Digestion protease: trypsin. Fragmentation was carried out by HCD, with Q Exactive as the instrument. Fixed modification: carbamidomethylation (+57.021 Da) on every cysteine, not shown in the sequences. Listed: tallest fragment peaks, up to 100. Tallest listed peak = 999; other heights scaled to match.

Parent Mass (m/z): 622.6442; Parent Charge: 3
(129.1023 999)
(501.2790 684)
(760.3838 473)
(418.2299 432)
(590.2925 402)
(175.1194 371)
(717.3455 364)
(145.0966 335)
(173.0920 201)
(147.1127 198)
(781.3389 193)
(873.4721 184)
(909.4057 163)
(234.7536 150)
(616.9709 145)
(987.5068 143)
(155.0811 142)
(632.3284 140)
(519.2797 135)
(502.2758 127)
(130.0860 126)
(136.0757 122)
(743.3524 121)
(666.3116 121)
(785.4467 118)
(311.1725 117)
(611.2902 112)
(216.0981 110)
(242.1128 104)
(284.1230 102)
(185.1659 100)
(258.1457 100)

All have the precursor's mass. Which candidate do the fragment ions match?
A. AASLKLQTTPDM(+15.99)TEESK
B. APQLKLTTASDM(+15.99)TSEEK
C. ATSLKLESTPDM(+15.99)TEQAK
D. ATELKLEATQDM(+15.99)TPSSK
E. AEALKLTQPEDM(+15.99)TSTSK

The answer is D, ATELKLEATQDM(+15.99)TPSSK.

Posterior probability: 99%
Ion assignments: 129.1023 y(1)-H2O+, 130.0860 y(1)-NH3+, 145.0966 a(2)+, 147.1127 y(1)+, 155.0811 b(2)-H2O+, 173.0920 b(2)+, 284.1230 b(3)-H2O+, 418.2299 y(4)+, 519.2797 y(5)+, 616.9709 precursor-NH3+++, 666.3116 y(6)+, 717.3455 y(13)-H2O++, 781.3389 y(7)+, 785.4467 b(7)+, 909.4057 y(8)+